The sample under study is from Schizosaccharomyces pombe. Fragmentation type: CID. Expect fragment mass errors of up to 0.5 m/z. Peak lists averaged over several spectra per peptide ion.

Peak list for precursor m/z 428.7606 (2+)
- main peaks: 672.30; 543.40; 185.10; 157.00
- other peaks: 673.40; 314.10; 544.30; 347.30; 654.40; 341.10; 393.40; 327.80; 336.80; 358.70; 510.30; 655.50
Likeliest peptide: ALEPVSLK
Confidence: 99%
Mods: none | Formula: C39H69N9O12 | Calculated mass: 855.5066 Da | Share of listed intensity explained: 96% | Cleavages seen: 3 of 7 | Order taken from the database: A1-L2, P4-V5, S6-K8
Peak annotations: y6 = 672.30 | y5 = 543.40 | b2 = 185.10 | a2 = 157.00 | y6+i = 673.40 | b3 = 314.10 | y5+i = 544.30 | y3 = 347.30 | y6-H2O = 654.40 | y6-H2O(2+) = 327.80 | y6(2+) = 336.80 | b5 = 510.30